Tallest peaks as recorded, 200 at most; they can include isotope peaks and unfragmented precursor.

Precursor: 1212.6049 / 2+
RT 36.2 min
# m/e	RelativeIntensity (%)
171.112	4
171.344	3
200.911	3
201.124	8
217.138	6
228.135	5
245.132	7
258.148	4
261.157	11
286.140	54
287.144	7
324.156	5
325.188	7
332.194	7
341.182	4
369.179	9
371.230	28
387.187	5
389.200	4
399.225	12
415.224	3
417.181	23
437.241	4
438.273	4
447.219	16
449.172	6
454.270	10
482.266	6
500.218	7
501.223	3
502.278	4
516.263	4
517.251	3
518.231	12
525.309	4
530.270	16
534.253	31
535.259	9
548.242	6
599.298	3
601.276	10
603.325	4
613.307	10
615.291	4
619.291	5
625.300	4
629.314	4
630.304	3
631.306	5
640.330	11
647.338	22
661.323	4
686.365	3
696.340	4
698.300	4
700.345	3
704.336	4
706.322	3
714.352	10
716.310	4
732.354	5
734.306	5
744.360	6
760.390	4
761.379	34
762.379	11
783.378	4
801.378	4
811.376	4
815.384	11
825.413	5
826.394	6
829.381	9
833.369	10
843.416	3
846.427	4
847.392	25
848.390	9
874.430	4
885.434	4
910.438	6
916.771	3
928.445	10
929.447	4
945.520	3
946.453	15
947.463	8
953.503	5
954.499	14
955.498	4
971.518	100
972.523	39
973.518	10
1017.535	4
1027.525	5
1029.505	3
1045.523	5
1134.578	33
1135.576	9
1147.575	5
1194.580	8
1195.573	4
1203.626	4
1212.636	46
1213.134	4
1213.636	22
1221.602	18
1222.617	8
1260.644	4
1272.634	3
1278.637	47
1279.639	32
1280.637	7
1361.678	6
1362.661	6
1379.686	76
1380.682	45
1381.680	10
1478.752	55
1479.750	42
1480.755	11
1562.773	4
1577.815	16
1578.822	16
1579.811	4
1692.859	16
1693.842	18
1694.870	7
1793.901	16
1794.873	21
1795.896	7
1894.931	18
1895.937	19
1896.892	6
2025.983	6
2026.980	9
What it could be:
#1 IGDIMTTDVVTGSYPINLSDANK (99%)
Modified residues: none
Calculated mass: 2423.1890 Da
Mass error: +2.6 ppm
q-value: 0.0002
Neutral mass: 2423.195 Da
Stretches of unproven order: I1-G2, P15-I16, N22-K23
Fragment ions: 171.112 -> b2 | 201.124 -> int. VT | 217.138 -> int. IM-CO | 228.135 -> int. IN | 245.132 -> int. IM | 258.148 -> a3 | 261.157 -> y2 | 286.140 -> b3 | 287.144 -> b3 isotope | 325.188 -> int. PIN | 332.194 -> y3 | 371.230 -> a4 | 387.187 -> int. LSDA | 399.225 -> b4 | 417.181 -> int. GDIM | 438.273 -> int. PINL | 447.219 -> y4 | 449.172 -> int. MTTD | 530.270 -> b5 | 534.253 -> y5 | 535.259 -> y5 isotope | 613.307 -> b6-H2O | 630.304 -> y6-NH3 | 631.306 -> b6 | 640.330 -> int. PINLSD | 647.338 -> y6 | 714.352 -> b7-H2O | 732.354 -> b7 | 744.360 -> y7-NH3 | 761.379 -> y7 | 762.379 -> y7 isotope | 829.381 -> b8-H2O | 847.392 -> b8 | 848.390 -> b8 isotope | 928.445 -> b9-H2O | 929.447 -> b9-H2O isotope | 946.453 -> b9 | 947.463 -> b9 isotope | 953.503 -> y9-H2O | 954.499 -> y9-NH3 | 955.498 -> y9-NH3 isotope | 971.518 -> y9 | 972.523 -> y9 isotope | 973.518 -> y9 2nd isotope | 1017.535 -> a10 | 1027.525 -> b10-H2O | 1045.523 -> b10 | 1134.578 -> y10 | 1135.576 -> y10 isotope | 1221.602 -> y11 | 1260.644 -> y12-H2O | 1272.634 -> b13-H2O | 1278.637 -> y12 | 1279.639 -> y12 isotope | 1280.637 -> y12 2nd isotope | 1361.678 -> y13-H2O | 1362.661 -> y13-NH3 | 1379.686 -> y13 | 1380.682 -> y13 isotope | 1381.680 -> y13 2nd isotope | 1478.752 -> y14 | 1479.750 -> y14 isotope | 1480.755 -> y14 2nd isotope | 1577.815 -> y15 | 1578.822 -> y15 isotope | 1692.859 -> y16 | 1793.901 -> y17 | 1894.931 -> y18 | 1895.937 -> y18 isotope | 2025.983 -> y19 | 2026.980 -> y19 isotope

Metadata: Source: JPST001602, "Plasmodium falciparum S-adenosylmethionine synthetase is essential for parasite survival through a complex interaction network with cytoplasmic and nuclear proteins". Conditions of this sample: organism: Plasmodium falciparum; strain: NF54; extract: streptavidin pull-down of biotinylated proteins; method: nanoLC-MS/MS Orbitrap Exploris 480 DDA positive mode. Peptides were produced with trypsin as the protease. Fragmentation by HCD.